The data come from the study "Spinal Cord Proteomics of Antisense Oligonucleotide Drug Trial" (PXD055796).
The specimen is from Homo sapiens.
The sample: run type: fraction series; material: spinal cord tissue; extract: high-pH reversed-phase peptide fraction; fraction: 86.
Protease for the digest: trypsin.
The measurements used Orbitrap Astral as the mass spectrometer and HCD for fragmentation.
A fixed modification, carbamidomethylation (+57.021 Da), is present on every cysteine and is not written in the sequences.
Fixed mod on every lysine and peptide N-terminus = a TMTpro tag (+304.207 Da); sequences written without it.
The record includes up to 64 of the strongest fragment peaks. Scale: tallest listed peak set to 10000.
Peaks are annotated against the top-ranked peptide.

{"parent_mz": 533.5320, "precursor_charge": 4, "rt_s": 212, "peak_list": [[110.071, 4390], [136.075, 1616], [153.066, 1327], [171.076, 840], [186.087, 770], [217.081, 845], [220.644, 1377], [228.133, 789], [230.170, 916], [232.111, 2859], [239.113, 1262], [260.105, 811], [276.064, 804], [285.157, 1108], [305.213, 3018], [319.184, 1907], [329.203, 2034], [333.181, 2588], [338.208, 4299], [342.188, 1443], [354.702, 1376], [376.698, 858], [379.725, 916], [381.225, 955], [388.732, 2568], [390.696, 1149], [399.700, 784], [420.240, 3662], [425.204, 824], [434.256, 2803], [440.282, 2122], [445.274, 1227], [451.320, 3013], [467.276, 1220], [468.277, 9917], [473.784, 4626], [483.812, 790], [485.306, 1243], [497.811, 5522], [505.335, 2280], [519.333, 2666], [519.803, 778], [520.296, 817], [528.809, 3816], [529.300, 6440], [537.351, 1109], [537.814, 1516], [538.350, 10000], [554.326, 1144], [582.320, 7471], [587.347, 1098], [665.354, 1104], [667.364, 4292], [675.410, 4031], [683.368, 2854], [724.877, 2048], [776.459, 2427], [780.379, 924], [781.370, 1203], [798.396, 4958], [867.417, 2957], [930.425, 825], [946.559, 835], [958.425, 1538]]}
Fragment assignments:
| m/z | ion |
|---|---|
| 451.32 | y1 |
| 538.35 | y2 |
| 675.41 | y3 |
| 338.21 | y3 2+ |
| 776.46 | y4 |
| 388.73 | y4 2+ |
| 445.27 | y5 2+ |
| 946.56 | y6 |
| 473.78 | y6 2+ |
| 537.81 | y7 2+ |
| 587.35 | y8 2+ |
| 667.36 | y9 2+ |
| 724.88 | y10 2+ |
| 468.28 | b1 |
| 582.32 | b2 |
| 683.37 | b3 |
| 798.40 | b4 |
| 958.43 | b5 |
| 329.20 | y3-H2O 2+ |
| 379.73 | y4-H2O 2+ |
| 528.81 | y7-H2O 2+ |
| 529.30 | y7-NH3 2+ |
| 665.35 | b3-H2O |
| 780.38 | b4-H2O |
| 781.37 | b4-NH3 |
| 440.28 | a1 |
| 554.33 | a2 |
| 930.43 | a5 |
| 186.09 | int(QG) |
| 217.08 | int(TD) |
| 228.13 | int(VQ) |
| 232.11 | int(CV-CO) |
| 239.11 | int(TH) |
| 260.11 | int(CV) |
| 276.06 | int(DC) |
| 285.16 | int(VQG) |
| 110.07 | immonium H |
| 136.08 | immonium Y |
| 305.21 | intact tag |
Peptide: YNTDCVQGLTHSK
How sure: almost certain
Competing matches: none
Modifications: only the fixed ones | Chemical formula: C79[13C]14H149N21[15N]4O29S | Mass error: -1.7 ppm | Share of listed intensity explained: 72% | Bonds covered: 12 of 12 | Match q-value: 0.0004 | From protein: Sodium/potassium-transporting ATPase subunit alpha-3 (ATP1A3, P13637) | Species: Homo sapiens | Neutral mass: 2130.099 Da